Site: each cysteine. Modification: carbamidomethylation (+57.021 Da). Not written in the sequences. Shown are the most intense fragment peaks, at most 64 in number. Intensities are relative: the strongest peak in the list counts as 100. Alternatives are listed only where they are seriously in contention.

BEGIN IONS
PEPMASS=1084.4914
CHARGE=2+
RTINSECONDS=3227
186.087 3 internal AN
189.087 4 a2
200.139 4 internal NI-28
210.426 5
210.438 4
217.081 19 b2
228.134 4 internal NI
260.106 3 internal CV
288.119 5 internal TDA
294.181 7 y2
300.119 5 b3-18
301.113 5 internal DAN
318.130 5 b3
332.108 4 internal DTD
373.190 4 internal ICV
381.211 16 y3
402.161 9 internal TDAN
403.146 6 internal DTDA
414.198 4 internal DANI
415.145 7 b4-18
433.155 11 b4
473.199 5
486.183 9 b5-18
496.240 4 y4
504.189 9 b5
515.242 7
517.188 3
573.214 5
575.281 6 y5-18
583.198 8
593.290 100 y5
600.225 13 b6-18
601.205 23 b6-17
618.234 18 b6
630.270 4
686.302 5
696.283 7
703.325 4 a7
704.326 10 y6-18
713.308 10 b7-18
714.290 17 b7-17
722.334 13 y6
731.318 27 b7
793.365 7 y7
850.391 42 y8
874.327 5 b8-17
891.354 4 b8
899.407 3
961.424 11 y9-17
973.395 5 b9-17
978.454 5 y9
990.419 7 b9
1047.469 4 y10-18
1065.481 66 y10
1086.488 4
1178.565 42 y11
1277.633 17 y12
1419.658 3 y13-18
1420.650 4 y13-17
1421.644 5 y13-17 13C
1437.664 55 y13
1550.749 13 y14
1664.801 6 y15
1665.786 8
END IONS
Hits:
  TDTDANICVISQGAEPDSFK (prob. 99%)
Elemental formula: C90H142N24O36S
Explained intensity: 91%
Bonds covered: 17 of 19
Source protein: Adseverin-like (LOC116296709, A0A6P8I6H3)
Neutral mass: 2166.968 Da
Residues the ladder does not order: T1-D2, F19-K20

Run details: Biological source: Actinia fragacea. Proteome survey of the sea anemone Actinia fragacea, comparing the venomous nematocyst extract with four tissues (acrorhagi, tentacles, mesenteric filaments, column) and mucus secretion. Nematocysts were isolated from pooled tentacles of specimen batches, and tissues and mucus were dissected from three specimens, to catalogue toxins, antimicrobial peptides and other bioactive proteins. Experimental condition: material: nematocysts; extract: SDT buffer protein extract, trypsin digest. The digest was prepared with trypsin. The instrument was Q Exactive HF.